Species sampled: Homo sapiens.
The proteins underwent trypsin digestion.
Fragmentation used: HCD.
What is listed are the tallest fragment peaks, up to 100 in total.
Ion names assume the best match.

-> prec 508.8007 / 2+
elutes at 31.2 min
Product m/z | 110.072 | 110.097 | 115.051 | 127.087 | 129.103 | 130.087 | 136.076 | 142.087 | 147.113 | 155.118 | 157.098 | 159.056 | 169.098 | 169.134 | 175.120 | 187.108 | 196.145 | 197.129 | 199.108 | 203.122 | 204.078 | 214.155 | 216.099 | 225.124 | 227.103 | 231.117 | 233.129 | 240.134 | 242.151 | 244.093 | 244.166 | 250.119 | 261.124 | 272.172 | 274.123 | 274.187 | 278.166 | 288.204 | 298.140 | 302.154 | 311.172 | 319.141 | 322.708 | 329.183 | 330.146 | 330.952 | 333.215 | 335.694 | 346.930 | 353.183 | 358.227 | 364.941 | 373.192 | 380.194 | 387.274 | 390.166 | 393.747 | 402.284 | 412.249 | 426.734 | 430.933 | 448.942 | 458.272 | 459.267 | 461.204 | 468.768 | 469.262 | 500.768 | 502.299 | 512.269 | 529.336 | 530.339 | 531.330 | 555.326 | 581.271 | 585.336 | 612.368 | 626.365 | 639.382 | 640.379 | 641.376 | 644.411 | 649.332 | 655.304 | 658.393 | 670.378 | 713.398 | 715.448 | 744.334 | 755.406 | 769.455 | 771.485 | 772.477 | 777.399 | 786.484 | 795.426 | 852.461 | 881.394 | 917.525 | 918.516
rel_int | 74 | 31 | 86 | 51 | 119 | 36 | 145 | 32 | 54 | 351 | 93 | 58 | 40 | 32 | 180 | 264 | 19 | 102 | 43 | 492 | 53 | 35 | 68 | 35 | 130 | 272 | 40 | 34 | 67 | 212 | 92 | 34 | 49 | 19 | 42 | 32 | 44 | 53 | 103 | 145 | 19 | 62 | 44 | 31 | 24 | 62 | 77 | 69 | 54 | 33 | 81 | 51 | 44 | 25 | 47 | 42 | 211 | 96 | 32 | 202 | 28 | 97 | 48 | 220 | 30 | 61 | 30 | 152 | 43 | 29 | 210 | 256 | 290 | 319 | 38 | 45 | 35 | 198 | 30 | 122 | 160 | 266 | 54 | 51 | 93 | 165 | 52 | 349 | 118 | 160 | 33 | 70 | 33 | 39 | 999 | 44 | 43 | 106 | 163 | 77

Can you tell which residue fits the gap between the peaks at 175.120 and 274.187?
The residue mass of valine (V) is 99.068, which matches the gap of 99.067.

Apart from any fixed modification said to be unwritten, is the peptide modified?
No modifications to list.

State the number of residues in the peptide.
It contains 9 residues.

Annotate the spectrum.
m/z 175.12: y_1+
m/z 203.12: a_2+
m/z 231.12: b_2+
m/z 274.12: int. MAA
m/z 274.19: y_2+
m/z 302.15: b_3+
m/z 322.71: y_5++
m/z 358.23: y_6++
m/z 373.19: b_4+
m/z 393.75: y_7++
m/z 402.28: y_3+
m/z 459.27: y_8++
m/z 531.33: y_4+
m/z 644.41: y_5+
m/z 715.45: y_6+
m/z 769.46: y_7-NH3+
m/z 786.48: y_7+
m/z 917.53: y_8+

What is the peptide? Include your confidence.
- VMAAIEKVR (prob. 99%)
Likely also present: QLQM[Oxidation]DVIR (2+, m/z 509.77): b_2+ 242.15, y_2+ 288.20, y_3+ 387.27, y_4+ 502.30, y_5+ 649.33, y_6+ 777.40